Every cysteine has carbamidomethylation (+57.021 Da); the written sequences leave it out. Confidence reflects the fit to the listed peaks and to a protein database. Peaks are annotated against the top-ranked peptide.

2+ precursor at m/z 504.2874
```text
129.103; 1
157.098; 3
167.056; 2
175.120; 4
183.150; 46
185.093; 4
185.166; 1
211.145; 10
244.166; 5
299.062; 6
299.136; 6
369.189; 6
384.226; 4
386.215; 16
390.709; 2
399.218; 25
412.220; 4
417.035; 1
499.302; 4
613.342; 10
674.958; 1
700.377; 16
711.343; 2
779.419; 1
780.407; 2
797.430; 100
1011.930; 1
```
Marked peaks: 175.120: y_1 | 386.215: y_3 | 499.302: y_4 | 613.342: y_5 | 700.377: y_6 | 797.430: y_7 | 399.218: y_7^2 | 211.145: b_2 | 369.189: y_3-NH3 | 779.419: y_7-H2O | 780.407: y_7-NH3 | 390.709: y_7-NH3^2 | 183.150: a_2 | 157.098: int(PS-CO) | 185.093: int(PS) | 299.136: int(PSN) | 412.220: int(IPSN)
Interpretation: PIPSNIPNR
Reliability: high
Elemental formula: C44H74N14O13
Calculated monoisotopic mass: 1006.5560 Da
Error: +4.2 ppm
Share of listed intensity explained: 91%
Protein's organism: Homo sapiens
Measured neutral mass: 1006.560 Da

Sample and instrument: Sample from Homo sapiens. Fragmentation mode: HCD.